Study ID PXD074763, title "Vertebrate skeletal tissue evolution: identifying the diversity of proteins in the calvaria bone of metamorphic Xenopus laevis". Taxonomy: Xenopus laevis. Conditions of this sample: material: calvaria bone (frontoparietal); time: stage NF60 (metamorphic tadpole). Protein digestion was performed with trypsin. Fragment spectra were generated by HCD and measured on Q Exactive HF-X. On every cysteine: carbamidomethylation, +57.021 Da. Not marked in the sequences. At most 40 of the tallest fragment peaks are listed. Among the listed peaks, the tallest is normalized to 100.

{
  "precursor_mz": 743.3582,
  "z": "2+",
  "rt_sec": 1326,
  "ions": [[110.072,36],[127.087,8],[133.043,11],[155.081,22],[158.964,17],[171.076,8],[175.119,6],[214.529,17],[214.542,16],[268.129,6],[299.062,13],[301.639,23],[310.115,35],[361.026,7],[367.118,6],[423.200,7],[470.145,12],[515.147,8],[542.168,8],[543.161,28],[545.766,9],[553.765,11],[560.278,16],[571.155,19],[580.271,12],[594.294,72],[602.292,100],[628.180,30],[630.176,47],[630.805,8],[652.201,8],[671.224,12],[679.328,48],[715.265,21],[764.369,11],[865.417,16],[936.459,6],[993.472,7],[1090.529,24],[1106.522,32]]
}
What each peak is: 602.292 is y13++, 679.328 is y15++, 1106.522 is y12, 865.417 is y9, 560.278 is y6, 764.369 is y8, 553.765 is y12++, 630.805 is y14++, 993.472 is y11, 268.129 is internal GPP(ox), 936.459 is y10, 175.119 is y1
Call: GAPGPP(ox)GATGFP(ox)GASGR, probability 0.60; else GAP(ox)GPPGATGFP(ox)GASGR, probability 0.10; else none of these, probability 0.30
Too few site-determining ions to place the modification firmly.
Neutral mass: 1484.702 Da